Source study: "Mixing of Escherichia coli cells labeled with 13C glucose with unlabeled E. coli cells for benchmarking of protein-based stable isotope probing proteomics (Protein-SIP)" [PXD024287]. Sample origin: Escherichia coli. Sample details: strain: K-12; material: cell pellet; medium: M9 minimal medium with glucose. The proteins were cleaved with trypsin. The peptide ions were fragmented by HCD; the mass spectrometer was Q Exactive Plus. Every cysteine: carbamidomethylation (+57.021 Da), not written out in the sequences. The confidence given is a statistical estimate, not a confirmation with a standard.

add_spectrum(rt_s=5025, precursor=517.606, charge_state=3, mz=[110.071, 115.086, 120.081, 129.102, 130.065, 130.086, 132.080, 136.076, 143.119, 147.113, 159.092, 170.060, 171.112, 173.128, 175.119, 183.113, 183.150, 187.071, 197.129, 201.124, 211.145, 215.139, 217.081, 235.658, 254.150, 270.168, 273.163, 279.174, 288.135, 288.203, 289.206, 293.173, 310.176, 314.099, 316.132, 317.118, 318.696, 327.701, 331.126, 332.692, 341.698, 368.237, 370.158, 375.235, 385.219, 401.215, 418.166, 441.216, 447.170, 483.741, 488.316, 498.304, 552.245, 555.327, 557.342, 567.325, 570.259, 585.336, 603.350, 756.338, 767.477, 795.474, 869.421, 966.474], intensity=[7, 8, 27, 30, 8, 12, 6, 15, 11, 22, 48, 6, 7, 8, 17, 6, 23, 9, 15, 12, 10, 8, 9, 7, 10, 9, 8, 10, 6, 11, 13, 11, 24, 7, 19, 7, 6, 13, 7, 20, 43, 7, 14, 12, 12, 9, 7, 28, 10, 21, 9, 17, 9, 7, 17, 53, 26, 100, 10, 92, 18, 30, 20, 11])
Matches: {"LRDLSPLWEMYK": "confident"}
Chemical formula: C72H111N17O19S
Monoisotopic mass: 1549.7963 Da
Taxon: Escherichia coli
Measured neutral mass: 1549.796 Da
Order taken from the database: L1-D3
Identified fragments:
585.34: b5+
756.34: y5+
567.33: b5-H2O+
159.09: imm(W)
341.70: b6++
129.10: y1-H2O+
795.47: b7+
441.22: y3+
570.26: y4+
310.18: y2+
183.15: internal-PL-CO
147.11: y1+
483.74: y7++
869.42: y6+
332.69: b6-H2O++
316.13: internal-WE
767.48: a7+
498.30: b4+
557.34: a5+
136.08: imm(Y)
370.16: y5-NH3++
385.22: b3+
130.09: y1-NH3+
201.12: internal-LS
966.47: y7+
293.17: b5++
211.15: internal-PL
447.17: internal-WEM
552.25: y4-H2O+
173.13: internal-LS-CO
288.14: internal-WE-CO
183.11: internal-LS-H2O